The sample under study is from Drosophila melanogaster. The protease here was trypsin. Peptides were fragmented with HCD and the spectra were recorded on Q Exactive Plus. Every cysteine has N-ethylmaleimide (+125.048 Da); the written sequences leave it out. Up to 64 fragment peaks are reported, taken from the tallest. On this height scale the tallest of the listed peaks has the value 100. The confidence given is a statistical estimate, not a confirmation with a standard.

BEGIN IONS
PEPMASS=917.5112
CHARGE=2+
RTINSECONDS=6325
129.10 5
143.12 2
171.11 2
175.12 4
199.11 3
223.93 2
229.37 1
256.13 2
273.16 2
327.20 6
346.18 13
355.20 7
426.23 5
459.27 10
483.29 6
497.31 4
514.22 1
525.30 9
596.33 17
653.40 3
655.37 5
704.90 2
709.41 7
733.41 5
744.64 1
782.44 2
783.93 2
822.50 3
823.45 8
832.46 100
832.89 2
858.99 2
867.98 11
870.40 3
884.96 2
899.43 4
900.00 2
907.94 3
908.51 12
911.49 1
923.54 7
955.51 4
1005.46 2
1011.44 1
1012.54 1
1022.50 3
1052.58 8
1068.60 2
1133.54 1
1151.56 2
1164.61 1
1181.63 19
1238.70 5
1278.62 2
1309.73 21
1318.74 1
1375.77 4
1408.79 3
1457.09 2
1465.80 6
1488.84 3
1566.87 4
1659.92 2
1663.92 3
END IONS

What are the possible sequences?
VAPTGVKEETLIHIGNR, 99%

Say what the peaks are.
832.46  y15^2+
1309.73  y11
1181.63  y10
596.33  y5
346.18  y3
908.51  prec-H2O^2+
867.98  y16^2+
459.27  y4
525.30  b6
823.45  y15-H2O^2+
1052.58  y9
709.41  y6
355.20  internal PTGV
923.54  y8
483.29  internal PTGVK
1465.80  y13
733.41  y13^2+
655.37  y11^2+
426.23  b5
1238.70  b12
175.12  y1
497.31  a6
1566.87  y14
1375.77  b13
1488.84  b14
653.40  b7
1408.79  y12
1663.92  y15
822.50  y7
199.11  internal PT
704.90  y12^2+
171.11  b2
783.93  y14^2+
782.44  b8
143.12  a2
256.13  internal PTG
911.49  b9
1012.54  b10
1164.61  y10-NH3

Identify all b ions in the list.
b2, b5, b6, b7, b8, b9, b10, b12, b13 and b14.

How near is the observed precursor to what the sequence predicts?
m/z calculated: 917.5127. Resulting error: -1.6 ppm.

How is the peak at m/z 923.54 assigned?
It is y8 at m/z 923.54: the last 8 residues (TLIHIGNR), charge 1+.

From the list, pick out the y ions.
y1, y3, y4, y5, y6, y7, y8, y9, y10, y11, y12, y13, y14, y15 and y16.